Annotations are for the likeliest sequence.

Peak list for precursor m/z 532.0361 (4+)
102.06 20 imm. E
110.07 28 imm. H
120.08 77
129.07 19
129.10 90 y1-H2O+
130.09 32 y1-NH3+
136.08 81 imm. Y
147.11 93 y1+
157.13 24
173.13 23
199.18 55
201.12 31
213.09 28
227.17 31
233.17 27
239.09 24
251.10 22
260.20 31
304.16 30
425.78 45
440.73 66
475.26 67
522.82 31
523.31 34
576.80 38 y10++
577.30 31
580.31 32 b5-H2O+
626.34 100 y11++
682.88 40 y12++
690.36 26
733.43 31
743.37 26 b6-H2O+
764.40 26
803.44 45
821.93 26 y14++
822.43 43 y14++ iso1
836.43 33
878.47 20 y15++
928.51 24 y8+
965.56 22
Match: QQLLDYIVSHAQKPDLEK
Assignment confidence: 90%
Competing matches: nothing close
Modifications: none
Elemental formula: C95H153N25O30
Calculated monoisotopic mass: 2124.1215 Da
Backbone bonds with an ion: 7 of 17
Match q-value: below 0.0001
Source protein: site-specific DNA-methyltransferase (adenine-specific) (DW075_01165, A0A415G1J1)
Order not shown by the fragments: Q1-L3, D5-Y6, S9-H10, A11-E17

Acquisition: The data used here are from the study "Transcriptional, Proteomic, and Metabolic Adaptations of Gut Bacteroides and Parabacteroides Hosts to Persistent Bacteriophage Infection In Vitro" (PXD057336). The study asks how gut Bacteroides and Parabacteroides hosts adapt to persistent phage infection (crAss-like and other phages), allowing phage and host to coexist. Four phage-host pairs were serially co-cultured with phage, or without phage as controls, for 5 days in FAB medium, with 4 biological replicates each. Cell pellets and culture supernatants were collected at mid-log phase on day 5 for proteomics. enzyme=trypsin. Spectra were recorded on Orbitrap Exploris 480 using HCD fragmentation.